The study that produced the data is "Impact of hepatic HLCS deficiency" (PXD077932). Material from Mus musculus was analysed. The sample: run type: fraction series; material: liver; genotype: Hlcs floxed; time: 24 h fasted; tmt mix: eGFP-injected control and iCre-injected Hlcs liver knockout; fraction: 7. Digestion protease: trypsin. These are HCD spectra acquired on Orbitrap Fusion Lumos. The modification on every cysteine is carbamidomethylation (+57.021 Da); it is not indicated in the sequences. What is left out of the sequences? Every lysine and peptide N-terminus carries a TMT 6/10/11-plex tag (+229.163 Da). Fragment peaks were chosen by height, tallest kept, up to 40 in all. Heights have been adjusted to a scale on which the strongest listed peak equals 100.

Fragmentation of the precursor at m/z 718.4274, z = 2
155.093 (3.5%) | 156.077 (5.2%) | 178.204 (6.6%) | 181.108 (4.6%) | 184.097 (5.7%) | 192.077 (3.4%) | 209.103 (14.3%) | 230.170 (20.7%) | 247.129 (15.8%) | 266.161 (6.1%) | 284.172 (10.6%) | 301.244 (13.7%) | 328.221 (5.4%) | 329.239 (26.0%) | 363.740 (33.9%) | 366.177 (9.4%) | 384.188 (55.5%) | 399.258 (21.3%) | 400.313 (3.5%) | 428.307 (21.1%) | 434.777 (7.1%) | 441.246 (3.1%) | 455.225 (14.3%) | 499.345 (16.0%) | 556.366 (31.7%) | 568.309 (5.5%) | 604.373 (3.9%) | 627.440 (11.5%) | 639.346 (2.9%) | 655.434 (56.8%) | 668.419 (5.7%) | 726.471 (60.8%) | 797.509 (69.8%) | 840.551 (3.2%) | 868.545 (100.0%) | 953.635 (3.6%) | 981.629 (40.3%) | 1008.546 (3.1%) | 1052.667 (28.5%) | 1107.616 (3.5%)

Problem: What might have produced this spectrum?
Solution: VVAGVLHLGNID (very high)

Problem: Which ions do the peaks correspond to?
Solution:
655.434,b5
556.366,b4
329.239,b1
428.307,b2
230.170,tag ion
499.345,b3
247.129,y2
301.244,a1
627.440,a5
1107.616,y11
400.313,a2
1008.546,y10

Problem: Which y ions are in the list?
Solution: y2, y10 and y11.